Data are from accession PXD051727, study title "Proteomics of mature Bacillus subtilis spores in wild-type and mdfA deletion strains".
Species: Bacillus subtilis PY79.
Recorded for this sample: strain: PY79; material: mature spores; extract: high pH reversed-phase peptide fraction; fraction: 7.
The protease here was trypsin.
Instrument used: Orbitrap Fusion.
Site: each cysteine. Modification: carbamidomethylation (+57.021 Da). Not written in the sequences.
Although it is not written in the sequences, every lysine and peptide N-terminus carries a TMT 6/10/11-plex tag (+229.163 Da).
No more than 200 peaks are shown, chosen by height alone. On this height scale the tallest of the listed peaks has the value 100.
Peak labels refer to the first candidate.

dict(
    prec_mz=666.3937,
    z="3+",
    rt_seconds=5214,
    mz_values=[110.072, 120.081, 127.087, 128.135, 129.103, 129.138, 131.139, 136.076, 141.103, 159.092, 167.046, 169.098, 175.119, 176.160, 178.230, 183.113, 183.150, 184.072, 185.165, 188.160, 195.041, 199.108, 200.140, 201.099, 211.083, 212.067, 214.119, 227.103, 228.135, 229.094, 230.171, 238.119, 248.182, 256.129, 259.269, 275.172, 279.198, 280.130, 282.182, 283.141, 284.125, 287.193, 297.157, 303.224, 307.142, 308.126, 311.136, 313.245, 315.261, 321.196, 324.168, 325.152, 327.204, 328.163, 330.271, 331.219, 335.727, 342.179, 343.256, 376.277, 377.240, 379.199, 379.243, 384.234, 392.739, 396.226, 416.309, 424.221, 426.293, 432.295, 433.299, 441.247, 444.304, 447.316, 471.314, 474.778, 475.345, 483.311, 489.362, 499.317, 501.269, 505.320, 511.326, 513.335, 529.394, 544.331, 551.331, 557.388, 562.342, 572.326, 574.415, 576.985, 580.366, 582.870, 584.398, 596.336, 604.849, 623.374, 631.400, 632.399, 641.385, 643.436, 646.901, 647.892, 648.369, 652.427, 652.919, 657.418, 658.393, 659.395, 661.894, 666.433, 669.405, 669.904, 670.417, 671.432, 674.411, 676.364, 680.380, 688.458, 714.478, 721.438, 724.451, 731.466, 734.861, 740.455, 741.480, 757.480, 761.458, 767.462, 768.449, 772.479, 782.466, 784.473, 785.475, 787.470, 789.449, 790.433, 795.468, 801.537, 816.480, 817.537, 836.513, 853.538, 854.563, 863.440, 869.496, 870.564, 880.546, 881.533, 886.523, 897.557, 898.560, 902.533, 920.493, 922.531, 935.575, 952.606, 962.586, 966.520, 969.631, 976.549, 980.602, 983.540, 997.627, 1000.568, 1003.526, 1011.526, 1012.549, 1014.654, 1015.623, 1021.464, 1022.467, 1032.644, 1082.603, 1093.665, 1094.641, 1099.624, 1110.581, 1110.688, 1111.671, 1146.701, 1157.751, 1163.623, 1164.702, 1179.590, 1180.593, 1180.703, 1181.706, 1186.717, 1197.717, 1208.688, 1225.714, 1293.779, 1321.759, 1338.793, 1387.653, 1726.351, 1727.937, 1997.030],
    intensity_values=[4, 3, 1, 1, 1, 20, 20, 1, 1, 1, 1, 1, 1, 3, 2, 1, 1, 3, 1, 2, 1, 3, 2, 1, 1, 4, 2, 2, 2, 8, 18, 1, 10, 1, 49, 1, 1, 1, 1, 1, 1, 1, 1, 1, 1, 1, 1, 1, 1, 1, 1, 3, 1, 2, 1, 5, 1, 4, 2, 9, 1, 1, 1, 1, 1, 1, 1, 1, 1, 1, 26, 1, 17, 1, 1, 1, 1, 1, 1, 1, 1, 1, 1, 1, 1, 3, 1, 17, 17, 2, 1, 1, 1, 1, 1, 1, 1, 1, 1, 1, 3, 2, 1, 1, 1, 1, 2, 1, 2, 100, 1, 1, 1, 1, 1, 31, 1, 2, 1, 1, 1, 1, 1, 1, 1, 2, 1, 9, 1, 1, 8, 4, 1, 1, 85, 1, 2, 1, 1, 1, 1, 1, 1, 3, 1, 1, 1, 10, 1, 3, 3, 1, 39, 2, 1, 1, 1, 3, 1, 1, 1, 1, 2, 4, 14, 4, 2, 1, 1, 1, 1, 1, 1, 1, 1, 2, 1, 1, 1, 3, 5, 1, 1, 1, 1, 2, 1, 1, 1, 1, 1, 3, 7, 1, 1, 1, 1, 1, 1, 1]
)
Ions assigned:
mz,ion
376.277,y1 +K
433.299,y2 +G
562.342,y3 +E
659.395,y4 +P
772.479,y5 +L
886.523,y6 +N
1000.568,y7 +N
331.219,b1 +T
444.304,b2 +L
557.388,b3 +L
671.432,b4 +N
785.475,b5 +N
898.560,b6 +L
997.627,b7 +V
1111.671,b8 +N
1225.714,b9 +N
1338.793,b10 +L
544.331,y3-H2O
641.385,y4-H2O
321.196,y4-H2O^2+
869.496,y6-NH3
983.540,y7-NH3
1082.603,y8-NH3
426.293,b2-H2O
767.462,b5-H2O
768.449,b5-NH3
880.546,b6-H2O
881.533,b6-NH3
980.602,b7-NH3
1093.665,b8-H2O
1094.641,b8-NH3
1208.688,b9-NH3
303.224,a1
416.309,a2
529.394,a3
643.436,a4
757.480,a5
870.564,a6
969.631,a7
1197.717,a9
199.108,PE-CO internal
200.140,LN-CO internal
201.099,NN-CO internal
214.119,VN internal
227.103,PE internal
228.135,LN internal
229.094,NN internal
284.125,PEG internal
327.204,NLV internal
328.163,VNN internal
342.179,LNN internal
441.247,NNLV internal
230.171,cleaved tag
128.135,tag reporter
129.138,tag reporter
131.139,tag reporter
Candidates, best first: {"TLLNNLVNNLPEGK": 0.90}
Formula: C83[13C]8H155N21[15N]2O26; Theoretical neutral mass: 1996.1723 Da; Precursor mass error: -6.5 ppm; From protein: Ribosomal RNA small subunit methyltransferase A (rsmA, P37468); Species: Bacillus subtilis; Stretches of unproven order: none